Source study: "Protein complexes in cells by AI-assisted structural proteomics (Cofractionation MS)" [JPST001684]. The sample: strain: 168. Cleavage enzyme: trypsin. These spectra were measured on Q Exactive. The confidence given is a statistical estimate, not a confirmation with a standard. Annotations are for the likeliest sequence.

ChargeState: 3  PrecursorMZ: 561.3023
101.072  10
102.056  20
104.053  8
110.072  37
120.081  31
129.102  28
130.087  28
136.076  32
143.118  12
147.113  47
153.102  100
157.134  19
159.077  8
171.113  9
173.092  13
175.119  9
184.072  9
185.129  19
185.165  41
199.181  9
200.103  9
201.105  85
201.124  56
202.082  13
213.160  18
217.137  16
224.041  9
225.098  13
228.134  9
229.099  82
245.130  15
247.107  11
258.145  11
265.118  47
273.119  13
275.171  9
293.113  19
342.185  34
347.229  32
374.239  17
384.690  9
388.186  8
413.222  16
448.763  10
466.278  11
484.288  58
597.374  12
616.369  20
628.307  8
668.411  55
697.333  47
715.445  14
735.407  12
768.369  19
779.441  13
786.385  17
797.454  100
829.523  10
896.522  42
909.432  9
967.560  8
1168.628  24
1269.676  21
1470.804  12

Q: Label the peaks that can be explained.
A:
ion	m/z
y1	147.113
y3	347.229
y4	484.288
y5	597.374
y6	668.411
y7	797.454
y8	896.522
y8^2	448.763
y9	967.560
y12	1168.628
y13	1269.676
b2	229.099
b3	342.185
b4	413.222
b7	628.307
b9	786.385
y1-H2O	129.102
y1-NH3	130.087
y4-H2O	466.278
y7-H2O	779.441
b8-H2O	697.333
b9-H2O	768.369
a2	201.105
int(AV-CO)	143.118
int(LA-CO)	157.134
int(TG)	159.077
int(AV)	171.113
int(AT)	173.092
int(GGS-H2O)	184.072
int(LA)	185.129
int(SL)	201.124
int(GGS)	202.082
int(ML-CO)	217.137
int(HS)	225.098
int(ML)	245.130
int(SAV)	258.145
int(GGSA)	273.119
imm. E	102.056
imm. M	104.053
imm. H	110.072

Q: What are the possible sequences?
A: PMLATGGSAVEAIHSLK
Match confidence: firm, 99%